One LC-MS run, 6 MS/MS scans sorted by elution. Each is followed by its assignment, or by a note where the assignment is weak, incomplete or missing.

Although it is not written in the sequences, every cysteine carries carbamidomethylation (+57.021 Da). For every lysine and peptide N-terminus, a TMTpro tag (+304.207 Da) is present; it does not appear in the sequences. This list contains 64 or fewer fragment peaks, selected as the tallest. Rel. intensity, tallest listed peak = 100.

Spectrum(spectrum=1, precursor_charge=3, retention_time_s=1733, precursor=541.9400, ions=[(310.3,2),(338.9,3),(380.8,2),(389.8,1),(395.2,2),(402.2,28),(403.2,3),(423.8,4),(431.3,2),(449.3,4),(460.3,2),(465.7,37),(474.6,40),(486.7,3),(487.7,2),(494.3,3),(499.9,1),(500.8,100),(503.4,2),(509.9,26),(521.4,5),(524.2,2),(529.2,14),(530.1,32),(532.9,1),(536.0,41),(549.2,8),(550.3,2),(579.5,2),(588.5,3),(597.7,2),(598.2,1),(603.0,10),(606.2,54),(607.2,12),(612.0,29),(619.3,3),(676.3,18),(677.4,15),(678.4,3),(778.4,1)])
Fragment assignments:
402.2	y4
403.2	y4 isotope
423.8	b7(2+)
431.3	b2-H2O
449.3	b2
474.6	b8(2+) or y10(2+)
494.3	y11-H2O(2+)
500.8	b9-H2O(2+)
509.9	b9(2+)
529.2	b10-H2O(2+)
536.0	p-H2O(3+)
549.2	y5
550.3	y5 isotope
588.5	y13(2+)
603.0	b11-H2O(2+)
606.2	y6
607.2	y6 isotope
612.0	b11(2+)
619.3	b4
676.3	b5
778.4	y8
Best hit: GSP(+15.99)GGP(+15.99)GTAGFP(+15.99)GGR (70%)

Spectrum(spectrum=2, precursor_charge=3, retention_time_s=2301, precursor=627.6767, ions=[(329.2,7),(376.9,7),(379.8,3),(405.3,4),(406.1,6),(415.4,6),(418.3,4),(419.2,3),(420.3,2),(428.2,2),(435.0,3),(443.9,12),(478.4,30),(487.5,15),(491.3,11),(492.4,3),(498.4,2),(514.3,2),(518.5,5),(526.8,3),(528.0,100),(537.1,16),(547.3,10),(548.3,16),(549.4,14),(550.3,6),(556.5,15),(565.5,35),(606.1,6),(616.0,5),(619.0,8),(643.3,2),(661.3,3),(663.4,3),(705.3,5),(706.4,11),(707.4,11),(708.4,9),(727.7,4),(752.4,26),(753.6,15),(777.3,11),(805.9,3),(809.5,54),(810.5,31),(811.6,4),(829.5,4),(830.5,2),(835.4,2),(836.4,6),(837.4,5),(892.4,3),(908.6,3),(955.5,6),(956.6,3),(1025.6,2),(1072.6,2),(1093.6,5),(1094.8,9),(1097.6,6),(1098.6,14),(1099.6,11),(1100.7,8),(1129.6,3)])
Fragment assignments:
329.2	y3
405.3	y9(2+)
428.2	y4
443.9	b7(2+)
487.5	b8(2+)
491.3	b2
492.4	b2 isotope
498.4	y11(2+)
526.8	y12(2+)
528.0	b9-H2O(2+)
537.1	b9(2+)
556.5	y6 or b10-H2O(2+)
565.5	b10(2+)
643.3	b4-H2O
661.3	b4
663.4	b12(2+)
752.4	y8
753.6	y8 isotope
777.3	b15(2+)
809.5	y9
810.5	y9 isotope
829.5	b6
830.5	b6 isotope
908.6	y10
955.5	b8-H2O
956.6	b8-H2O isotope
1072.6	b9
1129.6	b10
Best hit: GEP(+15.99)GPAGSVGPVGAVGPR (75%)

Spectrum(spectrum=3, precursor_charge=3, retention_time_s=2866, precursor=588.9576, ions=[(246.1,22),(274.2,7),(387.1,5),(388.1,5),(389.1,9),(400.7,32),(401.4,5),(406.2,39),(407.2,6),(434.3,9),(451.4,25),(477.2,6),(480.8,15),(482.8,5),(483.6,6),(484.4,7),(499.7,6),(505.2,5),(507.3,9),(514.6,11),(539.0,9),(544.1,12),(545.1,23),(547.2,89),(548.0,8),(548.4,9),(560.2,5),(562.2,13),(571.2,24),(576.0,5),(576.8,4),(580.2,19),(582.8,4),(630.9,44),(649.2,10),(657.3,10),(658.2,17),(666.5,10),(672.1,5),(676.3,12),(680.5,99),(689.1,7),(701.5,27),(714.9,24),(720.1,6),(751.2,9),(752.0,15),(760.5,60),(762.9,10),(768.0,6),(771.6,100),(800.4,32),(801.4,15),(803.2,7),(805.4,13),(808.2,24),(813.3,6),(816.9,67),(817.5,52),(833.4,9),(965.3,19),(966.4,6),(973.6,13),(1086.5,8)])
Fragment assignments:
246.1	y2
400.7	b5(2+)
406.2	y3
407.2	y3 isotope
434.3	b1
480.8	b6(2+)
505.2	y4
547.2	b2
562.2	y5
630.9	b9(2+)
676.3	y6
680.5	b10(2+)
701.5	b4
760.5	b11(2+)
800.4	b5
801.4	b5 isotope
805.4	y7
816.9	b12(2+)
965.3	y8
966.4	y8 isotope
Best hit: EIPGVCENGVCIN (99%)
Modified residues: only the fixed ones
Formula: C67[13C]7H122N18[15N]2O25S2
Protein's organism: Mus musculus

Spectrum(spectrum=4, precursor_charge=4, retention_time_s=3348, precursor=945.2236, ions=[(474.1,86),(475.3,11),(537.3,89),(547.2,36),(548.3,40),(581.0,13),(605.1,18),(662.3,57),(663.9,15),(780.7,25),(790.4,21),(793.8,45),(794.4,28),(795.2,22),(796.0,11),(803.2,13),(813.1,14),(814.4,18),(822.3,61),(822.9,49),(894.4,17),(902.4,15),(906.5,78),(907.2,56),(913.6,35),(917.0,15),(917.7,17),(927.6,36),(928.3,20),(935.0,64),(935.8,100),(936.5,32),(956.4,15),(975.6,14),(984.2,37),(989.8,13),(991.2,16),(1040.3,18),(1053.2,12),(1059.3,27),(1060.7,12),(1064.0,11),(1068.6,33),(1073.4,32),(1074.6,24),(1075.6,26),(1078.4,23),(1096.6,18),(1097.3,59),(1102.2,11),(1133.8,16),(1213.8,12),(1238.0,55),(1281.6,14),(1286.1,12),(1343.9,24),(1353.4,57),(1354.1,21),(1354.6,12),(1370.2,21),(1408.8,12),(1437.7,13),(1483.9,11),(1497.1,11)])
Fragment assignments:
474.1	y4
475.3	y4 isotope
537.3	y10(2+)
547.2	b4
605.1	y5
662.3	y6
790.4	y7
793.8	b12(2+)
814.4	b7
822.9	b13(2+)
907.2	y19(2+)
913.6	y27(3+)
935.0	b16(2+)
984.2	y21(2+)
1040.3	b9 or b18(2+)
1073.4	y10
1096.6	y24(2+)
1097.3	b10 or y33(3+)
1238.0	b23(2+)
1281.6	b24(2+)
1353.4	b26(2+)
1370.2	y27(2+)
Best hit: GGAGPP(+15.99)GPEGGKGPAGPP(+15.99)GPP(+15.99)GASGSP(+15.99)GLQGMP(+15.99)GER (65%)

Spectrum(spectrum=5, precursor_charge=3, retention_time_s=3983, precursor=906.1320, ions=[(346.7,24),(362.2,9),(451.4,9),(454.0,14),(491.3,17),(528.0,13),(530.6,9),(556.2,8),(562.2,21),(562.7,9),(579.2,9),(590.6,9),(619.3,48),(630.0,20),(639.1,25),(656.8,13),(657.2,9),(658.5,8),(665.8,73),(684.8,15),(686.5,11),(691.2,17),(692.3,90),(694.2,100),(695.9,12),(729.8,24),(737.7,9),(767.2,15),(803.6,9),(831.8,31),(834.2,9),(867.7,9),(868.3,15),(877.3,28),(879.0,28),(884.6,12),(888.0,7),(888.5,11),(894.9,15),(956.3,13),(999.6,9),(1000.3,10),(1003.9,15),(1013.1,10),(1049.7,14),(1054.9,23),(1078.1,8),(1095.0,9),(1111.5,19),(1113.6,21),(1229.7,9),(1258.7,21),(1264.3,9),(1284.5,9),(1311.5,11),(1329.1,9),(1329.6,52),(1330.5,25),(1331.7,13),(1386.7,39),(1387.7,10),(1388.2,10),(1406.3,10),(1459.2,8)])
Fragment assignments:
346.7	y4(2+)
362.2	b1
451.4	y1
491.3	b2
562.2	b3
579.2	y3
619.3	b4
665.8	b12(2+) or y11(2+)
684.8	b13-H2O(2+)
692.3	y4
694.2	y12(2+) or b13(2+)
729.8	y13(2+)
803.6	y14(2+)
831.8	y15(2+)
867.7	y16(2+)
868.3	b7-H2O
877.3	y6
1003.9	b20-H2O(2+)
1013.1	b20(2+)
1049.7	y20(2+)
1078.1	y21(2+)
1111.5	b10
1113.6	y22(2+)
1258.7	b11
1329.6	b12
1386.7	b13
Best hit: GEAGPP(+15.99)GPAGFAGPP(+15.99)GADGQP(+15.99)GAK (60%)

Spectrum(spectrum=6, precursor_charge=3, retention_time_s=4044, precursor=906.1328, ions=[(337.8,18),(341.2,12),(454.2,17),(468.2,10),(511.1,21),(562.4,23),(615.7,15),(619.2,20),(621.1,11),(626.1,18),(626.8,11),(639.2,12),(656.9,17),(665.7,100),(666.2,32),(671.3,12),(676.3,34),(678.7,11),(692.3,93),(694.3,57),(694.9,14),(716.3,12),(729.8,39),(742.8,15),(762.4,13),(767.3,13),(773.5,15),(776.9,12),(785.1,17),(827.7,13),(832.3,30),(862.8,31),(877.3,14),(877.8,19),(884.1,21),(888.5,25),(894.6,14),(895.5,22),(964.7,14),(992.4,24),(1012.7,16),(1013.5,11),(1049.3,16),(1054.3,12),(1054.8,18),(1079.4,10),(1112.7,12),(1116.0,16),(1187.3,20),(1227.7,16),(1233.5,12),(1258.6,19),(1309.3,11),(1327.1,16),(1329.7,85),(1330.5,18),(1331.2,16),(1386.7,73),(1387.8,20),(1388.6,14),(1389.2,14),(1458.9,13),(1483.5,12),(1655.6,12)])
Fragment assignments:
562.4	b3 or y3-NH3
619.2	b4
666.2	y11(2+)
692.3	y4
694.9	y12(2+)
716.3	b5
729.8	y13(2+)
742.8	b14(2+)
827.7	b16(2+)
832.3	y15(2+)
862.8	b17(2+)
877.3	y6
1049.3	y20(2+)
1233.5	y10
1258.6	b11
1329.7	b12
1386.7	b13
1458.9	y13
Best hit: GEAGPP(+15.99)GPAGFAGPP(+15.99)GADGQP(+15.99)GAK (35%)

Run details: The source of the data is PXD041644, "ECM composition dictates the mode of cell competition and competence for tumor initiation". Taxonomy: Mus musculus. Quantitative proteomics of mouse ear and back skin dermis, with and without oncogenic SmoM2 expression, to test whether dermis composition differs between skin regions and affects basal cell carcinoma initiation. The 12 samples were TMT-labelled, pooled and fractionated. The sample: material: dermis. Protease: trypsin. Note that the data were acquired on Orbitrap Fusion Lumos with CID fragmentation. Fragment tolerance: 0.5 m/z.